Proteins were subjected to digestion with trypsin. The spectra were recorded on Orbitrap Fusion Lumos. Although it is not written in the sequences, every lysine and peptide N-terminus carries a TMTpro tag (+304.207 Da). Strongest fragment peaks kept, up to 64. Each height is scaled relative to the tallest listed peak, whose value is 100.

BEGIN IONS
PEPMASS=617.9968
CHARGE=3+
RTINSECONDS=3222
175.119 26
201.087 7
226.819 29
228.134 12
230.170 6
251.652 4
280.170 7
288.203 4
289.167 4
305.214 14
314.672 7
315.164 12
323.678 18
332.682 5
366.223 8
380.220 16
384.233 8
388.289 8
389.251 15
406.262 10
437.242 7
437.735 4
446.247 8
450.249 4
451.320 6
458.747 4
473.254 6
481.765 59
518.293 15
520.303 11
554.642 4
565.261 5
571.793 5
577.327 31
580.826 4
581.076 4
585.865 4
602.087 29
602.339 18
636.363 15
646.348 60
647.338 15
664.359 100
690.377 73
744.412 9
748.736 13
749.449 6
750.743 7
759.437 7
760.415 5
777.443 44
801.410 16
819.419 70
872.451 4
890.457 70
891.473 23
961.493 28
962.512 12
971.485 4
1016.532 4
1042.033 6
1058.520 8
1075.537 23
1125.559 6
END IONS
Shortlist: {"TNGSLNAAEATETLR": "very strong, 99%"}
Calculated monoisotopic mass: 1850.9659 Da; Mass error: +1.5 ppm; Bonds covered: 13 of 14; Precursor neutral mass: 1850.969 Da; Residues the ladder does not order: A10-T11
Interpreted peaks: y_1 (175.119), internal AE (201.087), internal LN (228.134), y_2 (288.203), whole tag (305.214), internal SLN (315.164), y_3 (389.251), b_1 (406.262), y_4 (518.293), b_2 (520.303), b_3 (577.327), a_4 (636.363), b_4-18 (646.348), b_4 (664.359), y_6 (690.377), a_5 (749.449), b_5-18 (759.437), b_5-17 (760.415), b_5 (777.443), y_7-18 (801.410), y_7 (819.419), y_8-18 (872.451), y_8 (890.457), y_9 (961.493), b_8-17 (1016.532), y_10-17 (1058.520), y_10 (1075.537)